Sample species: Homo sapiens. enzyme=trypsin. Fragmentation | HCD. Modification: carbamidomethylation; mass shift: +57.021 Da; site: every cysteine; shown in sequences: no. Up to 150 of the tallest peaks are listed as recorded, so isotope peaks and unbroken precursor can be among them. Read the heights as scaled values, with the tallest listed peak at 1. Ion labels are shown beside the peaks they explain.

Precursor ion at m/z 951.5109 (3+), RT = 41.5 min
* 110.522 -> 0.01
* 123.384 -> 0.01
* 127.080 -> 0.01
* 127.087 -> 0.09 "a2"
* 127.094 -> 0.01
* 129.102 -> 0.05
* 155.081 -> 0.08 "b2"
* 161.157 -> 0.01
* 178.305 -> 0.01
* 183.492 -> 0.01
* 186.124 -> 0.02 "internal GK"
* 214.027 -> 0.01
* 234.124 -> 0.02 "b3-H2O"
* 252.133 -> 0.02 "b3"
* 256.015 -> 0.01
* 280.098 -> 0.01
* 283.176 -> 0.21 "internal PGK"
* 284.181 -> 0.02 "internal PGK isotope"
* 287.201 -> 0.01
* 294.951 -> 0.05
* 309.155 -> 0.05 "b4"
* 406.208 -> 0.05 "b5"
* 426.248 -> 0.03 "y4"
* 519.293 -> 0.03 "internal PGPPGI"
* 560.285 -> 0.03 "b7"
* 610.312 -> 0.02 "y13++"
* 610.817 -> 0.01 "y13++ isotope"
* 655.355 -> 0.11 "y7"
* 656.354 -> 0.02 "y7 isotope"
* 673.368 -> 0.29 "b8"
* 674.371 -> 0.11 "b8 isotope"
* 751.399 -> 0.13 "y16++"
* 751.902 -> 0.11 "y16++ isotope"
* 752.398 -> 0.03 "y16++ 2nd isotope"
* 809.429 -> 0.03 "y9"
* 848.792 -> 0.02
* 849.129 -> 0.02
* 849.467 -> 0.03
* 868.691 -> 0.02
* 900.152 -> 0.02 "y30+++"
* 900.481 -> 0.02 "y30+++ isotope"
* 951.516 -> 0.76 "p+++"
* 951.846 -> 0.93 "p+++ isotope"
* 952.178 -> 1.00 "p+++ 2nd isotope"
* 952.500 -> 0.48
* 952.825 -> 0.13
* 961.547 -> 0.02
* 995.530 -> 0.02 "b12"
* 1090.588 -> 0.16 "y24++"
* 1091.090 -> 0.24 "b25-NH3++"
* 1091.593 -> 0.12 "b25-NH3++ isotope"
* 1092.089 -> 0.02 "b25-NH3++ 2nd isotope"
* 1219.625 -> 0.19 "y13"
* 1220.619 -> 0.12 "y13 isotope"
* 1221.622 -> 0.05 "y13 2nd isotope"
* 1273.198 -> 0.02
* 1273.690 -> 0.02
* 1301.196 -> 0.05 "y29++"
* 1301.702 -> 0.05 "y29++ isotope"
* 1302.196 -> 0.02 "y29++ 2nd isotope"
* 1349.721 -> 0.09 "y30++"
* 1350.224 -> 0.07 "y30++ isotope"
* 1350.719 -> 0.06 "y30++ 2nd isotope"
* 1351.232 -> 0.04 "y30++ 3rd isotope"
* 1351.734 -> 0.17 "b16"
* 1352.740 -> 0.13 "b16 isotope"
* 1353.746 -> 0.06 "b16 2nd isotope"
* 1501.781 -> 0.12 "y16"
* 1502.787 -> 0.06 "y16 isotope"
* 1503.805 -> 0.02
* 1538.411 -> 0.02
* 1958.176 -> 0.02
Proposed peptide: GPPGPPGIPGPAGISVPGKPGQQGPTGAPGPR
Assignment confidence: 90%
Modified residues: none
Error: +0.5 ppm
Matched intensity: 86%
Bond coverage: 12 of 31
Protein: Collagen alpha-1(X) chain (COL10A1, Q03692)
Protein positions: 139-170
Taxon: Homo sapiens
Order taken from the database: G1-P2, P6-G7, P9-A12, G13-V16, P17-K19, P20-Q23, G24-P25, T26-A28, P29-R32